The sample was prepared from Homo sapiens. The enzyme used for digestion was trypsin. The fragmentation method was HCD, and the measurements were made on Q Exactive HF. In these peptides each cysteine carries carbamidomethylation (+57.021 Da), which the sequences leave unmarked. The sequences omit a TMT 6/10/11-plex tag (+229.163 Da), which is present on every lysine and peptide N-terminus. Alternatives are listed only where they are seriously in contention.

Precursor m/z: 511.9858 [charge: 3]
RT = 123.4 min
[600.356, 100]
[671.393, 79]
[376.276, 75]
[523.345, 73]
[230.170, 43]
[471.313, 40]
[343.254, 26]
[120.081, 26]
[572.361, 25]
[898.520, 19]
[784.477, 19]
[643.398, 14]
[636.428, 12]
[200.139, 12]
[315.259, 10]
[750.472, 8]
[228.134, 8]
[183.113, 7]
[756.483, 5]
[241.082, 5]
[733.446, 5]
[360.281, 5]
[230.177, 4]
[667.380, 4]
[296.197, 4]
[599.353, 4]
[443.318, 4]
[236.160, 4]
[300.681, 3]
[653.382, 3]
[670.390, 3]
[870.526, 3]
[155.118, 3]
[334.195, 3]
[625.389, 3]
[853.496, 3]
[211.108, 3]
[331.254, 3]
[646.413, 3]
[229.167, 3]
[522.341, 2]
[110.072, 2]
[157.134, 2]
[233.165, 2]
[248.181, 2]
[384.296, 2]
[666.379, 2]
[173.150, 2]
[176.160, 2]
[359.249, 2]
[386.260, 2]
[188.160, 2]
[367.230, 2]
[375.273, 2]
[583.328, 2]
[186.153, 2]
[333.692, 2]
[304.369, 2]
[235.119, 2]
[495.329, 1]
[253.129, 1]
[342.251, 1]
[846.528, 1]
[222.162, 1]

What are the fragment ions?
120.08 [Imm-F] | 200.14 [internal-LN-CO] | 228.13 [internal-LN] | 230.17 [intact tag] | 315.26 [a1+] | 343.25 [b1+] | 359.25 [y1-NH3+] | 367.23 [y4-NH3++] | 376.28 [y1+] | 443.32 [a2+] | 471.31 [b2+] | 523.35 [y2+] | 572.36 [a3+] | 583.33 [b3-NH3+] | 600.36 [b3+] | 636.43 [y3+] | 643.40 [a4+] | 653.38 [b4-H2O+] | 671.39 [b4+] | 733.45 [y4-NH3+] | 750.47 [y4+] | 756.48 [a5+] | 784.48 [b5+] | 846.53 [y5-NH3+] | 870.53 [a6+] | 898.52 [b6+]

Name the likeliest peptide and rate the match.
{"LQEALNLFK": "99%"}

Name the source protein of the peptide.
Guanine nucleotide-binding protein G(s) subunit alpha isoforms short (GNAS, P63092), residues 266 to 274.